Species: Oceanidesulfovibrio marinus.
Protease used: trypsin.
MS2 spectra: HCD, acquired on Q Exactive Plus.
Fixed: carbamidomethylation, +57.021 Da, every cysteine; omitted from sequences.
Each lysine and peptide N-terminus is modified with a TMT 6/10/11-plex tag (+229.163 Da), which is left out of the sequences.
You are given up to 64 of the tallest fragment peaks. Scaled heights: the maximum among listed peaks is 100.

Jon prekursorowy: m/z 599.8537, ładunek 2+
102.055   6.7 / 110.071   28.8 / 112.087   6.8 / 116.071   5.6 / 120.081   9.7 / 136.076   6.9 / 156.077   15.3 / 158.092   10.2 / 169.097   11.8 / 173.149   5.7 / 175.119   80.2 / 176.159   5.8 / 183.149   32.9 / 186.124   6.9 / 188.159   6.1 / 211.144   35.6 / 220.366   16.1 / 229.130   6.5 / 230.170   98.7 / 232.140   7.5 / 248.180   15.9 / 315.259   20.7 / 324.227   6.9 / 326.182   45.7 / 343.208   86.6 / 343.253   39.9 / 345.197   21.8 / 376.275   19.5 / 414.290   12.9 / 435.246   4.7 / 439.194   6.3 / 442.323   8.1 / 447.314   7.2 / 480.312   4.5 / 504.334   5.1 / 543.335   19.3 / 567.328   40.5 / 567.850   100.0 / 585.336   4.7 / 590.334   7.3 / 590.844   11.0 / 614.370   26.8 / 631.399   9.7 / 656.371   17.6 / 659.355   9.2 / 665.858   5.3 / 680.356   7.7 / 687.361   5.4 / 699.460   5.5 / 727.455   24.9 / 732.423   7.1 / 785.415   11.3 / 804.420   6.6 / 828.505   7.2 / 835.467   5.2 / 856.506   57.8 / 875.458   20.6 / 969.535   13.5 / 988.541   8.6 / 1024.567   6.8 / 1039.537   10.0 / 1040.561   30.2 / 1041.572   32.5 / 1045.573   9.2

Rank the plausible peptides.
LAEALEPAR
Confidence: almost certain

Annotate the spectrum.
imm(E) 102.055
imm(R-NH3) 112.087
y1-NH3 158.092
internal-PA 169.097
y1 175.119
y2-NH3 229.130
cleaved tag 230.170
a1 315.259
y3-NH3 326.182
y3 343.208
b1 343.253
b2 414.290
b3 543.335
y5-H2O 567.328
y5 585.336
parent-H2O++ 590.844
b4 614.370
y6 656.371
a5 699.460
b5 727.455
y7 785.415

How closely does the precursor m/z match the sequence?
The error is +0.7 ppm relative to the theoretical m/z of 599.8533.